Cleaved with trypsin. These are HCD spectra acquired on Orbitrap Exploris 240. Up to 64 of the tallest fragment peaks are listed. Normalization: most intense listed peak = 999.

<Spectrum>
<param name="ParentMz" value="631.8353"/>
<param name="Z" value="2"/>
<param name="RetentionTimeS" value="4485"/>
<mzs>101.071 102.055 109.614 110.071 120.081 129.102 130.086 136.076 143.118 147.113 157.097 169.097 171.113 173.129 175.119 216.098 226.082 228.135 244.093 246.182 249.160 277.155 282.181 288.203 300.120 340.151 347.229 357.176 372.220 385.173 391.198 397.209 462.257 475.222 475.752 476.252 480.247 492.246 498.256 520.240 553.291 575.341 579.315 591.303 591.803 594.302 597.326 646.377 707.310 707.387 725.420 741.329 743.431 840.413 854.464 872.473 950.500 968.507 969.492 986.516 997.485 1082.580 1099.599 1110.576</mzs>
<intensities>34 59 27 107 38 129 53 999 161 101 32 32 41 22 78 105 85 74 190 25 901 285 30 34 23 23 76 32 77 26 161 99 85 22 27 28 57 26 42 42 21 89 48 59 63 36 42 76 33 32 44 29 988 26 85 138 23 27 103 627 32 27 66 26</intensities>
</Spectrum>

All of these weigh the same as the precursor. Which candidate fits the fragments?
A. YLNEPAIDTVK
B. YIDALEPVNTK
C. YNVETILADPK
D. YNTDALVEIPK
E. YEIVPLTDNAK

A
The b and y ion matches total 14 for A, 4 for B, 2 for C, 2 for D and 2 for E.

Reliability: 99%
Peaks accounted for: 147.113 is y1+; 246.182 is y2+; 347.229 is y3+; 462.257 is y4+; 575.341 is y5+; 646.377 is y6+; 743.431 is y7+; 372.220 is y7++; 872.473 is y8+; 986.516 is y9+; 1099.599 is y10+; 277.155 is b2+; 391.198 is b3+; 520.240 is b4+; 129.102 is y1-H2O+; 130.086 is y1-NH3+; 725.420 is y7-H2O+; 854.464 is y8-H2O+; 968.507 is y9-H2O+; 969.492 is y9-NH3+; 1082.580 is y10-NH3+; 249.160 is a2+; 492.246 is a4+; 169.097 is int(PA); 216.098 is int(NE-CO); 226.082 is int(NE-H2O); 228.135 is int(LN); 244.093 is int(NE); 282.181 is int(PAI); 357.176 is int(LNE); 397.209 is int(PAID); 498.256 is int(PAIDT); 597.326 is int(PAIDTV); 102.055 is Imm-E; 136.076 is Imm-Y